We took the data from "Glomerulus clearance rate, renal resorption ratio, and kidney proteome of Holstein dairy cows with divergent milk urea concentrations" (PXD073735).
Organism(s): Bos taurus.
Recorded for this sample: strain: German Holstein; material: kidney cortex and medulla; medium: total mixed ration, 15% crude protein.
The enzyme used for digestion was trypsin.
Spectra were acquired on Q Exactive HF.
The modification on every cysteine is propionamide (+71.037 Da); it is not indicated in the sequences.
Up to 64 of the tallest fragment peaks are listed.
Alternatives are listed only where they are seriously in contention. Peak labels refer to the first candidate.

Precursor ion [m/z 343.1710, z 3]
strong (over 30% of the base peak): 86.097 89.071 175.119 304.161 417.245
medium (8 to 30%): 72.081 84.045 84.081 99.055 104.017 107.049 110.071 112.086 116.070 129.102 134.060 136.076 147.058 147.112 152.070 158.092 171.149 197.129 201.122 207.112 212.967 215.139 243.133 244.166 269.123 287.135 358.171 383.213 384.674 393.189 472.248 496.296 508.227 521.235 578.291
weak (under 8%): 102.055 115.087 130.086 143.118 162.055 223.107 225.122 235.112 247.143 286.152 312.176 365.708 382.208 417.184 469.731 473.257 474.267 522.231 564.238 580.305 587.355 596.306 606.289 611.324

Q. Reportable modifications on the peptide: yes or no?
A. Modifications to report: none.

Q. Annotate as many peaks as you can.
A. 175.119 [y1], 312.176 [y2], 383.213 [y3], 496.296 [y4], 611.324 [y5], 393.189 [y6^2], 243.133 [b2], 158.092 [y1-17], 384.674 [y6-17^2], 225.122 [b2-18], 102.055 [a1], 215.139 [a2], 84.045 [Imm-E-18], 86.097 [Imm-L/I], 110.071 [Imm-H], 112.086 [Imm-R-17]

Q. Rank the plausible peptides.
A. ELCDIAHR 0.99

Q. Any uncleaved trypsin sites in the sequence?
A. No missed cleavages.